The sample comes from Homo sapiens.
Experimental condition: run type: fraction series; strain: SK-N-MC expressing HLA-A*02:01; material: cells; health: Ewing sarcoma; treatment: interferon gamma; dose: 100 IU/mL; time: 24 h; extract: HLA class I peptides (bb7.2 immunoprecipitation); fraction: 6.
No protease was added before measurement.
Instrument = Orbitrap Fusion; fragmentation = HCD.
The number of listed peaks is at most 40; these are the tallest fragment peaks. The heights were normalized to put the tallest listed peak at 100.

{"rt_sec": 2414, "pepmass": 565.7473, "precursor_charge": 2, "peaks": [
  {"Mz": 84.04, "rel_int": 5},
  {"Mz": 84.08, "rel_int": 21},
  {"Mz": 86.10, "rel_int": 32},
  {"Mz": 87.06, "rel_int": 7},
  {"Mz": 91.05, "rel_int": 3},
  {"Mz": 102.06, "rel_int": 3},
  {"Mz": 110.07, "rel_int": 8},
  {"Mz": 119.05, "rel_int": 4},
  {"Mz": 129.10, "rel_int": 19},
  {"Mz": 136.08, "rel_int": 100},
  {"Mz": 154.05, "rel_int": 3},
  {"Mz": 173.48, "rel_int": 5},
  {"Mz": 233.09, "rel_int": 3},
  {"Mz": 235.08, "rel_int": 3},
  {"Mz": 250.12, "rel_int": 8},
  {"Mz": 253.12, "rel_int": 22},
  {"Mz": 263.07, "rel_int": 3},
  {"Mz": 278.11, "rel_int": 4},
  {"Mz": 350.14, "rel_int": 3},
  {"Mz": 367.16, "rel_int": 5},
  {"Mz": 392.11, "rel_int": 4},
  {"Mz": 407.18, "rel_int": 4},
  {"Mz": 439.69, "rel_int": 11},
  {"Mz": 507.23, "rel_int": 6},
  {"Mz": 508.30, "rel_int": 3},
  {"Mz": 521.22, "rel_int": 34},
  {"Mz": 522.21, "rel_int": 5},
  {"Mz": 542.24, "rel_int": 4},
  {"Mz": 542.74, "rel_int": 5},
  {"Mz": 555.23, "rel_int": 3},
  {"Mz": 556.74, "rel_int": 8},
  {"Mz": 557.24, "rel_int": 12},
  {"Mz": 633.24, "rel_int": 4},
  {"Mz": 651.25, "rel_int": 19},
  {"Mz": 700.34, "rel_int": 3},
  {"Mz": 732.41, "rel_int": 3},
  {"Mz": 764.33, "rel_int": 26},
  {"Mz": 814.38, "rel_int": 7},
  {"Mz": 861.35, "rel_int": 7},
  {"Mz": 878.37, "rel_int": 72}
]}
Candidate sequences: {"KMM(ox)DEINYA": 0.55, "KM(ox)MDEINYA": 0.45}
The site of the modification is ambiguous.
Source protein: Stromal interaction molecule 2 (STIM2, Q9P246) | Position in protein: 289-297 | Organism: Homo sapiens
Peaks accounted for, taking the likeliest candidate:
- imm E-H2O, 84.04
- imm K-NH3, 84.08
- imm L/I, 86.10
- imm N, 87.06
- imm E, 102.06
- imm Y, 136.08
- int. M(ox)D-CO, 235.08
- int. NY-CO, 250.12
- y2, 253.12
- int. M(ox)D, 263.07
- int. NY, 278.11
- y3-NH3, 350.14
- y3, 367.16
- int. M(ox)DE, 392.11
- b3, 407.18
- b7 2+, 439.69
- b8 2+, 521.22
- b4, 522.21
- precursor-H2O 2+, 556.74
- precursor-NH3 2+, 557.24
- b5-H2O, 633.24
- b5, 651.25
- b6-CH4SO, 700.34
- b6, 764.33
- b7-CH4SO, 814.38
- b7-NH3, 861.35
- b7, 878.37